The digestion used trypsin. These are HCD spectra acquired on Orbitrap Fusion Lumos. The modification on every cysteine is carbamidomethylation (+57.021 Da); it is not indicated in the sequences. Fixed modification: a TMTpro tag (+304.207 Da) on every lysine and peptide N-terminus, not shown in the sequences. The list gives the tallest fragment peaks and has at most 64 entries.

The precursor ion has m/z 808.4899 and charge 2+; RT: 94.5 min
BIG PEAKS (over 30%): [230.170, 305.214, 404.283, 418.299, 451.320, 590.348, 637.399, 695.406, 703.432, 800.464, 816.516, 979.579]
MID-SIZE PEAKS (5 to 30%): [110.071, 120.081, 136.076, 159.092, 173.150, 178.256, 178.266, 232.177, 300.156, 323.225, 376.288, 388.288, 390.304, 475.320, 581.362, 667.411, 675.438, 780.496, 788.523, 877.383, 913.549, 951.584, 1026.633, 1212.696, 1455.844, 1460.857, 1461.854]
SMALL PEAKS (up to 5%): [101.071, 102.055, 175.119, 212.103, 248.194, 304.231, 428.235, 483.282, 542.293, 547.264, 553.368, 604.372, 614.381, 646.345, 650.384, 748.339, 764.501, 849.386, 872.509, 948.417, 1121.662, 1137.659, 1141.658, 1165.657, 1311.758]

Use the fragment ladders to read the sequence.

The uncharged mass of the precursor at m/z 808.4899 (2+) is 1614.965 Da.

The y-ion series, read from the C-terminus, with a start of 19.018 (water plus a proton):
y1 451.320: +432.302 = K(+304.21)
y2 637.399: +186.079 = W
y3 800.464: +163.065 = Y
y4 913.549: +113.085 = L/I
y5 1026.633: +113.084 = L/I
y6 1141.658: +115.025 = D
y7 1212.696: +71.038 = A
What is left from the last y ion to MH+: 403.28 = V with the terminal +304.21

b fragments, read from the N-terminus, starting with one proton (1.007):
b1 404.283: +403.276 = V with the terminal +304.21
b2 475.320: +71.037 = A
b3 590.348: +115.028 = D
b4 703.432: +113.084 = L/I
b5 816.516: +113.084 = L/I
b6 979.579: +163.063 = Y
b7 1165.657: +186.078 = W
From the last b ion up to MH+ less water: 432.30 = K(+304.21)

Peptide: VADLLYWK | calculated mass: 1614.963 Da. These steps cannot tell L from I.

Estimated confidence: very strong, 99%
Fragment ions: 136.076 (Y immonium), 159.092 (W immonium), 300.156 (internal ADL), 305.214 (cleaved tag), 376.288 (a1), 404.283 (b1), 451.320 (y1), 475.320 (b2), 590.348 (b3), 637.399 (y2), 675.438 (a4), 703.432 (b4), 788.523 (a5), 800.464 (y3), 816.516 (b5), 913.549 (y4), 951.584 (a6), 979.579 (b6), 1026.633 (y5), 1137.659 (a7), 1141.658 (y6), 1165.657 (b7), 1212.696 (y7)